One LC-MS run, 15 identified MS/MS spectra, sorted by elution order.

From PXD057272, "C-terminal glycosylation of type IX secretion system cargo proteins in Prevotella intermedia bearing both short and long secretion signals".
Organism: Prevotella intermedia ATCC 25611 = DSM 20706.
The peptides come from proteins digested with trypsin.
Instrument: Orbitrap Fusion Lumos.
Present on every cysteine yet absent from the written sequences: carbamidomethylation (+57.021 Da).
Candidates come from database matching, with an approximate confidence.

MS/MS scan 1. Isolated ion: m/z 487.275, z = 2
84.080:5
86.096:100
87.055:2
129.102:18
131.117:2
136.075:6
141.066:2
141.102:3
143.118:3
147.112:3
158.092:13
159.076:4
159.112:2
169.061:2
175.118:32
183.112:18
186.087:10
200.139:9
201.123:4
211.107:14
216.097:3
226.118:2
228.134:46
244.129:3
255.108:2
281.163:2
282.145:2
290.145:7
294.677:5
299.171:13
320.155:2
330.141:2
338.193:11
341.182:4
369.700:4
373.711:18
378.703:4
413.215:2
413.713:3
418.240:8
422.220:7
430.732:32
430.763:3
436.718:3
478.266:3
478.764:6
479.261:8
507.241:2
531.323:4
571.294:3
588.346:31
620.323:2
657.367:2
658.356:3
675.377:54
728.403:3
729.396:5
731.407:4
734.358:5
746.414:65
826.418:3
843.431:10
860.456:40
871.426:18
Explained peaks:
  175.118 y1
  290.145 y2
  418.240 y3
  531.323 y4
  588.346 y5
  294.677 y5²⁺
  675.377 y6
  338.193 y6²⁺
  746.414 y7
  373.711 y7²⁺
  860.456 y8
  430.732 y8²⁺
  228.134 b2
  299.171 b3
  158.092 y1-NH3
  657.367 y6-H2O
  658.356 y6-NH3
  728.403 y7-H2O
  843.431 y8-NH3
  422.220 y8-NH3²⁺
  211.107 b2-NH3
  281.163 b3-H2O
  282.145 b3-NH3
  200.139 a2
  478.266 precursor-H2O²⁺
  478.764 precursor-NH3²⁺
  141.066 internal-AS-H2O
  159.076 internal-AS
  186.087 internal-NA
  216.097 internal-ASG
  244.129 internal-KD
  330.141 internal-NASG
  84.080 immonium K-NH3
  86.096 immonium L/I
  87.055 immonium N
Putative IDs: {"INASGLKDR": "very strong, 99%"}
Elemental formula: C40H72N14O14 | Monoisotopic mass: 972.5352 Da | Order not fixed by the main ion series: none

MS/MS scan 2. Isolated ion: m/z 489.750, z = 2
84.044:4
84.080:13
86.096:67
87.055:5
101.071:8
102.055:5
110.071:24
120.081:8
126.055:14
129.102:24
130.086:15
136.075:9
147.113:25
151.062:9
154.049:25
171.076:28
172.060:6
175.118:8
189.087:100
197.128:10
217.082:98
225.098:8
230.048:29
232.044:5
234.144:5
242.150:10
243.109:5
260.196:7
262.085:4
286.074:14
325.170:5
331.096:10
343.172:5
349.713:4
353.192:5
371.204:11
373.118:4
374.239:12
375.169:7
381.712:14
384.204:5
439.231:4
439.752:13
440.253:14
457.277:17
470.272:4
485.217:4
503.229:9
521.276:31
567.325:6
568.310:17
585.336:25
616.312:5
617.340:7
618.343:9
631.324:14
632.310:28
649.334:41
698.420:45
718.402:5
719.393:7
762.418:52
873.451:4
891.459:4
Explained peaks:
  147.113 y1
  260.196 y2
  374.239 y3
  521.276 y4
  649.334 y5
  325.170 y5²⁺
  762.418 y6
  381.712 y6²⁺
  891.459 y7
  217.082 b2
  129.102 y1-H2O
  130.086 y1-NH3
  457.277 y4-CH4SO
  585.336 y5-CH4SO
  632.310 y5-NH3
  698.420 y6-CH4SO
  349.713 y6-CH4SO²⁺
  873.451 y7-H2O
  189.087 a2
  242.150 internal-IQ
  262.085 internal-M[Oxidation]N
  375.169 internal-M[Oxidation]NI
  503.229 internal-IQM[Oxidation]N
  84.044 immonium E-H2O
  84.080 immonium K-NH3
  86.096 immonium L/I
  87.055 immonium N
  101.071 immonium Q
  102.055 immonium E
Putative IDs: {"SEIQM[Oxidation]NIK": "very strong, 99%"}
Elemental formula: C40H71N11O15S | Monoisotopic mass: 977.4852 Da | Protein match: Small ribosomal subunit protein uS13 (rpsM, A0A2M8TIW9) | Location: 73-80 | Order not fixed by the main ion series: none

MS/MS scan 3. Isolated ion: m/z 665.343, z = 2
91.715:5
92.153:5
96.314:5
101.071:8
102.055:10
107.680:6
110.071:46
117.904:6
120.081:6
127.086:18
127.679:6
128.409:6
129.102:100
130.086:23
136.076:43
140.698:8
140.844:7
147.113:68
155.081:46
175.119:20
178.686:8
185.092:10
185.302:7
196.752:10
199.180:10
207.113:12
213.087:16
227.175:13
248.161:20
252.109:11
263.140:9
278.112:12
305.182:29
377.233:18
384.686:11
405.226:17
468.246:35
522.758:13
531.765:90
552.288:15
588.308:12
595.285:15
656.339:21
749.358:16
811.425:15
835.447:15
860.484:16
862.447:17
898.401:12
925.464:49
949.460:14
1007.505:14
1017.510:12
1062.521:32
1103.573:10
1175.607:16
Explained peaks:
  147.113 y1
  248.161 y2
  305.182 y3
  468.246 y4
  811.425 y7
  925.464 y8
  1062.521 y9
  531.765 y9²⁺
  1175.607 y10
  588.308 y10²⁺
  155.081 b2
  405.226 b4
  749.358 b7
  862.447 b8
  129.102 y1-H2O
  130.086 y1-NH3
  522.758 y9-H2O²⁺
  1007.505 b9-H2O
  127.086 a2
  377.233 a4
  656.339 precursor-H2O²⁺
  252.109 internal-HN
  102.055 immonium E
  110.071 immonium H
  136.076 immonium Y
Putative IDs: {"GPLHNETIYGTK": "very strong, 99%"}
Elemental formula: C59H92N16O19 | Monoisotopic mass: 1328.6725 Da | Order not fixed by the main ion series: G1-P2, E6-T7

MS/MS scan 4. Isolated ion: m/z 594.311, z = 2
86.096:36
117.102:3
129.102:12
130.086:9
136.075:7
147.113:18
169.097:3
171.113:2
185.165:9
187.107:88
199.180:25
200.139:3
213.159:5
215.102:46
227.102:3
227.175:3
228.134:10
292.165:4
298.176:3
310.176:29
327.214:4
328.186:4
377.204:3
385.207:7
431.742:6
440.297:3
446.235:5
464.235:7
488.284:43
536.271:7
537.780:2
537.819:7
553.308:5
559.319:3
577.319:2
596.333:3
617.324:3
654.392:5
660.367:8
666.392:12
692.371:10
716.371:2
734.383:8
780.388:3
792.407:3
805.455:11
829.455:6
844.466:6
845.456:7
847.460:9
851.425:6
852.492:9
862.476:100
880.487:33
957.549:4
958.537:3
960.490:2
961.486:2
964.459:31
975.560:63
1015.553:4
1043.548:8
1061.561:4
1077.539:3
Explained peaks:
  147.113 y1
  446.235 y4
  559.319 y5
  660.367 y6
  960.490 y8
  228.134 b3
  129.102 y1-H2O
  130.086 y1-NH3
  187.107 y2-NH3
  200.139 a3
  86.096 immonium L/I
  961.486 y8 iso1
Putative IDs: {"AGVNWTINQGK": "very strong, 99%"}
Elemental formula: C52H82N16O16 | Monoisotopic mass: 1186.6095 Da | Order not fixed by the main ion series: A1-V3, N4-W5, N8-G10

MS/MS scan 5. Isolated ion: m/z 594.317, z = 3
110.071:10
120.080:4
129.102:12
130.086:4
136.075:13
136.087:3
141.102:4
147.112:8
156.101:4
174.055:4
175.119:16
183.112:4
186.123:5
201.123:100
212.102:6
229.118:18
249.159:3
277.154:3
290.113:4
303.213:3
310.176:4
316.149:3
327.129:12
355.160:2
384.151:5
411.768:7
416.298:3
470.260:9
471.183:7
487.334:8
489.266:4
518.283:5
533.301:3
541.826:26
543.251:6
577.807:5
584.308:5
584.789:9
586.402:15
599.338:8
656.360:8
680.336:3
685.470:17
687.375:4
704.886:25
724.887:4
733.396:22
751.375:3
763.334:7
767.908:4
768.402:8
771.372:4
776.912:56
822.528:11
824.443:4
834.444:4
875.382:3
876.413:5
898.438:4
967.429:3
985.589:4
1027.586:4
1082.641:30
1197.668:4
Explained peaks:
  175.119 y1
  303.213 y2
  416.298 y3
  487.334 y4
  586.402 y5
  685.470 y6
  822.528 y7
  411.768 y7²⁺
  985.589 y8
  1082.641 y9
  541.826 y9²⁺
  1197.668 y10
  599.338 y10²⁺
  656.360 y11²⁺
  704.886 y12²⁺
  733.396 y13²⁺
  489.266 y13³⁺
  776.912 y14²⁺
  229.118 b2
  316.149 b3
  724.887 y13-NH3²⁺
  767.908 y14-H2O²⁺
  768.402 y14-NH3²⁺
  824.443 y15-H2O²⁺
  355.160 b4-H2O
  201.123 a2
  212.102 internal-PN
  327.129 internal-PND
  384.151 internal-GPND
  110.071 immonium H
  136.075 immonium Y
Putative IDs: {"DISGPNDPYHVVAIKR": "very strong, 99%"}
Elemental formula: C79H125N23O24 | Monoisotopic mass: 1779.9268 Da | Order not fixed by the main ion series: D1-I2

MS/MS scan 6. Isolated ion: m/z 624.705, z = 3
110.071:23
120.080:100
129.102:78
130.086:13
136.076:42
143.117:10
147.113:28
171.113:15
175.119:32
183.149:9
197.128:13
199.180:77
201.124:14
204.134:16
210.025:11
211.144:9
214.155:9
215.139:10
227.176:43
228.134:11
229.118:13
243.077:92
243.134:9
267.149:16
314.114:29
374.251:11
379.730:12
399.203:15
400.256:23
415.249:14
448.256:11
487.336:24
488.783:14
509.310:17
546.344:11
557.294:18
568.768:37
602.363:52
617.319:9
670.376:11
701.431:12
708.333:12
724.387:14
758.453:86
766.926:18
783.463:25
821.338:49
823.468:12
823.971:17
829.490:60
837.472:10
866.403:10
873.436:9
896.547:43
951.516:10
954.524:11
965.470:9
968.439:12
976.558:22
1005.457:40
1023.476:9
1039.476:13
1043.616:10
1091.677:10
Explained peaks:
  175.119 y1
  374.251 y3
  487.336 y4
  602.363 y5
  701.431 y6
  758.453 y7
  379.730 y7²⁺
  829.490 y8
  415.249 y8²⁺
  976.558 y9
  488.783 y9²⁺
  766.926 y14²⁺
  823.468 y15²⁺
  227.176 b2
  783.463 b7
  896.547 b8
  1043.616 b9
  199.180 a2
  143.117 internal-GI-CO
  171.113 internal-GI
  201.124 internal-DI-CO
  228.134 internal-AGV
  229.118 internal-DI
  120.080 immonium F
  823.971 y15²⁺ iso1
Putative IDs: {"LLIKEEGIFAGVDIAKR": "very strong, 99%"}
Elemental formula: C86H146N22O24 | Monoisotopic mass: 1871.0880 Da | Order not fixed by the main ion series: K4-G7, A15-K16

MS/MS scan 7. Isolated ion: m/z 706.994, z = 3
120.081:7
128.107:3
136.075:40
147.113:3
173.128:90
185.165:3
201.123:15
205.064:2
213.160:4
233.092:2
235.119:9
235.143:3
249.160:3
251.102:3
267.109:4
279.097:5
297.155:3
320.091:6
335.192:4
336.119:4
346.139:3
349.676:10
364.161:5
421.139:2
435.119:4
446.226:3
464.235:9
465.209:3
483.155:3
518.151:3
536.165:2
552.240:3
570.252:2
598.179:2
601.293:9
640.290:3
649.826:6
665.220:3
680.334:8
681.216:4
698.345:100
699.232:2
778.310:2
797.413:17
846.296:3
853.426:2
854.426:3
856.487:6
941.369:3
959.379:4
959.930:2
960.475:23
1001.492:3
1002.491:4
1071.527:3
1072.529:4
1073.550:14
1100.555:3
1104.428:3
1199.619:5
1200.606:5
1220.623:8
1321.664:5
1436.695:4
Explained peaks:
  147.113 y1
  335.192 y3
  464.235 y4
  601.293 y5
  698.345 y6
  349.676 y6²⁺
  797.413 y7
  960.475 y8
  1073.550 y9
  1220.623 y10
  1321.664 y11
  1436.695 y12
  959.930 y16²⁺
  640.290 y16³⁺
  201.123 b2
  446.226 y4-H2O
  680.334 y6-H2O
  173.128 a2
  205.064 internal-GM[Oxidation]
  235.119 internal-PH
  251.102 internal-YD-CO
  267.109 internal-HE
  279.097 internal-YD
  320.091 internal-DGM[Oxidation]
  336.119 internal-YDG
  364.161 internal-PHE
  421.139 internal-GM[Oxidation]DT
  435.119 internal-DGM[Oxidation]D
  465.209 internal-PHET
  483.155 internal-YDGM[Oxidation]
  552.240 internal-PHETS
  120.081 immonium F
  136.075 immonium Y
Putative IDs: {"SIYDGM[Oxidation]DTFLYVPHETSK": "very strong, 99%"}
Elemental formula: C95H139N21O32S | Monoisotopic mass: 2117.9616 Da | Protein match: Na(+)-translocating NADH-quinone reductase subunit B (nqrB, A0A2M8TRG6) | Location: 25-42 | Order not fixed by the main ion series: S1-I2, Y3-M6, T16-S17

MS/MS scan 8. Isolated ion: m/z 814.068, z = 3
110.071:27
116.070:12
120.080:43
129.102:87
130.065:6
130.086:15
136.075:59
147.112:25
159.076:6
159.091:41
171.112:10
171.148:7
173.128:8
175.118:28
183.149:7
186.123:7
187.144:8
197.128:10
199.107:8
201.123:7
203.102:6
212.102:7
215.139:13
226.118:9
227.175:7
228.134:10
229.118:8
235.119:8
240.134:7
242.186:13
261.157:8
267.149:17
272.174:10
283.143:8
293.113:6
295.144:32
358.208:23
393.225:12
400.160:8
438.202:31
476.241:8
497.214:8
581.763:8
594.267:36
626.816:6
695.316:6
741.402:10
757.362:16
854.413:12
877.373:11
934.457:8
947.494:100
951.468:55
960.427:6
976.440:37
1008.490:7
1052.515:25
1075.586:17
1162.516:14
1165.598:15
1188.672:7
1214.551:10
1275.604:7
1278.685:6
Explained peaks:
  147.112 y1
  261.157 y2
  358.208 y3
  757.362 y6
  854.413 y7
  951.468 y8
  476.241 y8²⁺
  1052.515 y9
  1165.598 y10
  1278.685 y11
  203.102 b2
  877.373 b8
  976.440 b9
  1162.516 b10
  581.763 b10²⁺
  1275.604 b11
  129.102 y1-H2O
  130.086 y1-NH3
  400.160 internal-HFD
  497.214 internal-PHFD
  594.267 internal-PPHFD
  110.071 immonium H
  120.080 immonium F
  159.091 immonium W
Putative IDs: {"TTDGKDMQVWIITPPHFDPNK": "very strong, 99%"}
Elemental formula: C110H166N28O33S | Monoisotopic mass: 2439.1893 Da | Order not fixed by the main ion series: D3-Q8, H16-D18

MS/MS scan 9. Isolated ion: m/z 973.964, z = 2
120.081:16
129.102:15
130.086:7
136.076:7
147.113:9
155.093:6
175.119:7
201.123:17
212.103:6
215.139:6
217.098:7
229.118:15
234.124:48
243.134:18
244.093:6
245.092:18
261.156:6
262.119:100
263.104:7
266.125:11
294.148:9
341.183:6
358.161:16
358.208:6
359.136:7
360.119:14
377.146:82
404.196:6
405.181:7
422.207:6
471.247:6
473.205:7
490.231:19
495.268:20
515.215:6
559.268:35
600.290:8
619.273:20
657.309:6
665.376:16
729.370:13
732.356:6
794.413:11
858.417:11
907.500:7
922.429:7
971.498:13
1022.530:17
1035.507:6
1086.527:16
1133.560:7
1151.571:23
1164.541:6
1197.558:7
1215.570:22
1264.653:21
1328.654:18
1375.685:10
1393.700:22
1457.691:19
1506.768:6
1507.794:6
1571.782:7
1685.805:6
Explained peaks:
  147.113 y1
  294.148 y2
  422.207 y3
  559.268 y4
  729.370 y6
  858.417 y7
  971.498 y8
  1086.527 y9
  1215.570 y10
  1328.654 y11
  1457.691 y12
  1685.805 y14
  262.119 b2
  377.146 b3
  490.231 b4
  619.273 b5
  732.356 b6
  129.102 y1-H2O
  130.086 y1-NH3
  358.208 y3-CH4SO
  404.196 y3-H2O
  405.181 y3-NH3
  495.268 y4-CH4SO
  665.376 y6-CH4SO
  794.413 y7-CH4SO
  907.500 y8-CH4SO
  1022.530 y9-CH4SO
  1151.571 y10-CH4SO
  1197.558 y10-H2O
  1264.653 y11-CH4SO
  1393.700 y12-CH4SO
  245.092 b2-NH3
  359.136 b3-H2O
  360.119 b3-NH3
  473.205 b4-NH3
  234.124 a2
  201.123 internal-DI-CO
  215.139 internal-IE-CO
  229.118 internal-DI
  243.134 internal-IE
  263.104 internal-FD
  266.125 internal-HQ
  358.161 internal-DIE
  471.247 internal-DIEI
  120.081 immonium F
Putative IDs: {"NFDIEIEDIEGLHQM[Oxidation]K": "very strong, 99%"}
Elemental formula: C84H131N21O30S | Monoisotopic mass: 1945.9091 Da | Order not fixed by the main ion series: N1-F2, G11-L12

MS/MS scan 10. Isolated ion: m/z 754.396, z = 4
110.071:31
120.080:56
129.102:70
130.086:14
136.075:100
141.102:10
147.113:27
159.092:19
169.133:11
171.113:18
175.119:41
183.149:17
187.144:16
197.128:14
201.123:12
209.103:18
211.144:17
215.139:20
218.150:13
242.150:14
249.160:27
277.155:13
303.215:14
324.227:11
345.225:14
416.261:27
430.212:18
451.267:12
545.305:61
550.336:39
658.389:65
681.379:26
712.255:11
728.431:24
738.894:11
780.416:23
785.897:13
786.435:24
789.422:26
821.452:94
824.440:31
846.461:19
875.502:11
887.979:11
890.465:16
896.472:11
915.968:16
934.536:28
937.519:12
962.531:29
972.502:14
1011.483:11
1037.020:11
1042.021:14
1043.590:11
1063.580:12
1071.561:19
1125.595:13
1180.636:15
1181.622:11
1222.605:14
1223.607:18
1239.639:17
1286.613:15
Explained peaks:
  175.119 y1
  345.225 y3
  416.261 y4
  545.305 y5
  658.389 y6
  821.452 y7
  934.536 y8
  1063.580 y9
  1223.607 y10
  972.502 y25³⁺
  451.267 b4
  550.336 b5
  1180.636 b10
  738.894 b13²⁺
  789.422 b14²⁺
  780.416 b14-H2O²⁺
  887.979 b16-NH3²⁺
  169.133 internal-VP-CO
  171.113 internal-GI
  187.144 internal-LT-CO
  197.128 internal-VP
  215.139 internal-LT
  242.150 internal-AGI
  249.160 internal-LY-CO
  277.155 internal-LY
  110.071 immonium H
  120.080 immonium F
  136.075 immonium Y
Putative IDs: {"VLTHVPKEEFPAQTLTCELYLEAGIR": "very strong, 99%"}
Elemental formula: C136H216N34O41S | Monoisotopic mass: 3013.5583 Da | Order not fixed by the main ion series: L2-H4, P6-F10, P11-Q13, L15-T16, G24-I25

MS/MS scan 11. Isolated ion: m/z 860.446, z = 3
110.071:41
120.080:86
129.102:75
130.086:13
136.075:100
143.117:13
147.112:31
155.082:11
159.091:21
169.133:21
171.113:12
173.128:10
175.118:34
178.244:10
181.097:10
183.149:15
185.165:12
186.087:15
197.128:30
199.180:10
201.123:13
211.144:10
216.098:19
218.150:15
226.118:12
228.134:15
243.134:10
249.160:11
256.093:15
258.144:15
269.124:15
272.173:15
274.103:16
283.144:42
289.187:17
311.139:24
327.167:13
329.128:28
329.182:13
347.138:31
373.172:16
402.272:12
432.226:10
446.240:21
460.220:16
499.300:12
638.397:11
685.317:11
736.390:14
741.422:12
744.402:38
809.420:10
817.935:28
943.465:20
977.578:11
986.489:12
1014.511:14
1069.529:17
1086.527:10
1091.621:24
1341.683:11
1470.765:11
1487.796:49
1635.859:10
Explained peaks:
  147.112 y1
  218.150 y2
  289.187 y3
  402.272 y4
  638.397 y6
  977.578 y9
  1091.621 y11
  1487.796 y15
  744.402 y15²⁺
  817.935 y16²⁺
  347.138 b3
  460.220 b4
  129.102 y1-H2O
  130.086 y1-NH3
  201.123 y2-NH3
  1470.765 y15-NH3
  809.420 y16-NH3²⁺
  329.128 b3-H2O
  432.226 a4
  256.093 internal-DSA-H2O
  258.144 internal-SAV
  269.124 internal-PGN
  274.103 internal-DSA
  329.182 internal-SQL
  373.172 internal-DSAV
  110.071 immonium H
  120.080 immonium F
Putative IDs: {"MSQLLDSAVFPGNQGGPLEHVIAAK": "strong, 90%"}
Elemental formula: C114H183N31O35S | Monoisotopic mass: 2578.3214 Da | Protein match: Serine hydroxymethyltransferase (glyA, A0A2G8I1R4) | Location: 254-278 | Order not fixed by the main ion series: M1-Q3, L5-V9, P11-Q14, P17-E19, H20-V21

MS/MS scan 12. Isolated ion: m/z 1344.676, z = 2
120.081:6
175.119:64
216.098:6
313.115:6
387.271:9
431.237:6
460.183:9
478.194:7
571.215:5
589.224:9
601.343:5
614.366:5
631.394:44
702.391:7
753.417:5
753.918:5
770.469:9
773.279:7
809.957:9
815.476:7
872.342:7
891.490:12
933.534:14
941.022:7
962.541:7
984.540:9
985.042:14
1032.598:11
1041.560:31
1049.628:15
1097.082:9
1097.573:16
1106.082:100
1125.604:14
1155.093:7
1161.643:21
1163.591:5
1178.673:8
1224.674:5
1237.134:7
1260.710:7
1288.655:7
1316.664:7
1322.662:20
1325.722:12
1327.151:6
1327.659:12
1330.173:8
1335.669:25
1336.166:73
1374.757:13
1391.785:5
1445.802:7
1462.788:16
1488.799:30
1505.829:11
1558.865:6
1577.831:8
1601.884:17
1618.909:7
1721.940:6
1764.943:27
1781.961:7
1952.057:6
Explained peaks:
  175.119 y1
  387.271 y3
  631.394 y5
  1049.628 y8
  1178.673 y9
  1391.785 y11
  1505.829 y12
  753.417 y12²⁺
  1618.909 y13
  809.957 y13²⁺
  1781.961 y14
  891.490 y14²⁺
  941.022 y15²⁺
  984.540 y16²⁺
  1041.560 y17²⁺
  1106.082 y18²⁺
  1163.591 y19²⁺
  1237.134 y20²⁺
  216.098 b3
  478.194 b5
  614.366 y5-NH3
  770.469 y6-NH3
  933.534 y7-NH3
  1032.598 y8-NH3
  1161.643 y9-NH3
  1260.710 y10-NH3
  1374.757 y11-NH3
  1488.799 y12-NH3
  1601.884 y13-NH3
  1764.943 y14-NH3
  1097.082 y18-H2O²⁺
  1097.573 y18-NH3²⁺
  1155.093 y19-NH3²⁺
  460.183 b5-H2O
  589.224 b6-H2O
  1335.669 precursor-H2O²⁺
  1336.166 precursor-NH3²⁺
  120.081 immonium F
  753.918 y12²⁺ iso1
  985.042 y16²⁺ iso1
Putative IDs: {"GGTFDENSVYINNVEVYRPFLVR": "very strong, 99%"}
Elemental formula: C122H182N32O37 | Monoisotopic mass: 2687.3344 Da | Order not fixed by the main ion series: G1-T3, N13-V14, V16-R18, P19-F20, L21-V22

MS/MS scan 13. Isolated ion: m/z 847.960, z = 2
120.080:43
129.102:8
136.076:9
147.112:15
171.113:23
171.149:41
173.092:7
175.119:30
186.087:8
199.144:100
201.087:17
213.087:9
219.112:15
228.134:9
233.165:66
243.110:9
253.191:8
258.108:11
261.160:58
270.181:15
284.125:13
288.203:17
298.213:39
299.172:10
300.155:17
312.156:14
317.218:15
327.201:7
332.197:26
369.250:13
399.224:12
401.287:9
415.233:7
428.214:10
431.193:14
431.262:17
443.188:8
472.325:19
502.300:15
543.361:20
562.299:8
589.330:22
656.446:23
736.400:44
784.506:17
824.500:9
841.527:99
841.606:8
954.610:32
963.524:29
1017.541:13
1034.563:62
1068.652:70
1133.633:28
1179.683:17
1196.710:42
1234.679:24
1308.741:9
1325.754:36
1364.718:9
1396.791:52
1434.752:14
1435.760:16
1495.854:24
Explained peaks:
  147.112 y1
  317.218 y3
  431.262 y4
  502.300 y5
  589.330 y6
  736.400 y7
  963.524 y9
  1034.563 y10
  1133.633 y11
  1234.679 y12
  1434.752 y14
  261.160 b2
  332.197 b3
  129.102 y1-H2O
  1017.541 y10-NH3
  233.165 a2
  243.110 internal-ANG
  299.172 internal-ANI
  120.080 immonium F
  1435.760 y14 iso1
Putative IDs: {"LFAETVANIFSANGIK": "very strong, 99%"}
Elemental formula: C78H123N19O23 | Monoisotopic mass: 1693.9039 Da | Order not fixed by the main ion series: L1-F2, N8-I9, G14-I15
Apparently also in the isolation window: VVVAEQNLGQLAALLR, 2+, precursor 847.50. Ions: y1 175.119, b2 199.144, y2 288.203, b3 298.213, b4 369.250, y3 401.287, y4 472.325, y5 543.361, y6 656.446, y7 784.506, y8 841.527, y9 954.610, y10 1068.652, y11 1196.710, y12 1325.754, y13 1396.791, y14 1495.854

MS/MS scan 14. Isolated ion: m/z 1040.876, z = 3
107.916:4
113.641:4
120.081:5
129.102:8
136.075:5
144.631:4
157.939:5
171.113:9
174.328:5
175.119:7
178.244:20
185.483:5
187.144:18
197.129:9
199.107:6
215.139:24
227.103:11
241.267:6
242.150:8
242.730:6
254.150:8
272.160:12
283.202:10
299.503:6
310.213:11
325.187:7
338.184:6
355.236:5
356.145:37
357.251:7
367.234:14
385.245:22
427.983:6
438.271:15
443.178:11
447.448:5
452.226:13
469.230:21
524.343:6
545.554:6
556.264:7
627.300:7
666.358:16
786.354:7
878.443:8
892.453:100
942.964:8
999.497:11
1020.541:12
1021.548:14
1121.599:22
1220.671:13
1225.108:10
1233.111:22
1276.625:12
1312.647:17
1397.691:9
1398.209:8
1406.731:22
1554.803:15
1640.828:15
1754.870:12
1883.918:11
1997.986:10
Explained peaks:
  175.119 y1
  338.184 y2
  452.226 y3
  666.358 y5
  892.453 y7
  1020.541 y8
  1121.599 y9
  1220.671 y10
  1406.731 y12
  1640.828 y14
  1754.870 y15
  1883.918 y16
  1233.111 y21²⁺
  1276.625 y22²⁺
  215.139 b2
  385.245 b4
  197.129 b2-H2O
  310.213 b3-H2O
  367.234 b4-H2O
  187.144 a2
  357.251 a4
  171.113 internal-IG
  199.107 internal-PE-CO
  227.103 internal-PE
  242.150 internal-GLA
  254.150 internal-TIG-H2O
  272.160 internal-TIG
  355.236 internal-IGLA
  356.145 internal-PEE
  443.178 internal-SPEE
  469.230 internal-PEEI
  120.081 immonium F
  136.075 immonium Y
  1021.548 y8 iso1
Putative IDs: {"LTIGLASPEEILENSFGEVTKPETINYR": "very strong, 99%"}
Elemental formula: C139H222N34O47 | Monoisotopic mass: 3119.6027 Da | Protein match: DNA-directed RNA polymerase subunit beta' (rpoC, A0A2G9IHY2) | Location: 16-43 | Order not fixed by the main ion series: L1-T2, I3-G4, L5-A6, P8-L12, S15-F16, G17-E18, P22-E23, T24-I25

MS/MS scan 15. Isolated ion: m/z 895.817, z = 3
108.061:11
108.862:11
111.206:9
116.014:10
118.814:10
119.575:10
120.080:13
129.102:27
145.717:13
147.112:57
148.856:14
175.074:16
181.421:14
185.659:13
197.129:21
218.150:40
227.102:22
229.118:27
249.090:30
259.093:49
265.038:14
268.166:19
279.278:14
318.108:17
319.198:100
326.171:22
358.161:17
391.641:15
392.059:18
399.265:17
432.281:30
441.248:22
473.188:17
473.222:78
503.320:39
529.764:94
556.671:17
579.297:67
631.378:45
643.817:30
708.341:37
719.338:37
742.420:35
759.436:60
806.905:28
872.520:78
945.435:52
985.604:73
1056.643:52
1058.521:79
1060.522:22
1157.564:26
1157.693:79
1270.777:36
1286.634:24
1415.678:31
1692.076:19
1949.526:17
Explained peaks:
  147.112 y1
  218.150 y2
  319.198 y3
  432.281 y4
  503.320 y5
  631.378 y6
  759.436 y7
  872.520 y8
  985.604 y9
  1056.643 y10
  1157.693 y11
  1270.777 y12
  249.090 b2
  719.338 b6
  945.435 b8
  473.222 b8²⁺
  1058.521 b9
  529.764 b9²⁺
  579.297 b10²⁺
  1286.634 b11
  643.817 b11²⁺
  1415.678 b12
  708.341 b12²⁺
  129.102 y1-H2O
  227.102 internal-PE
  229.118 internal-VE
  259.093 internal-EE
  358.161 internal-VEE
  441.248 internal-IQQA
Putative IDs: {"TM[Oxidation]LKDNPELVEEITALIQQAITAK": "very strong, 99%"}
Elemental formula: C117H201N29O40S | Monoisotopic mass: 2684.4306 Da | Protein match: Protein RecA (recA, A0A2G9IEI4) | Location: 314-337 | Order not fixed by the main ion series: T1-M2, L3-N6, P7-E8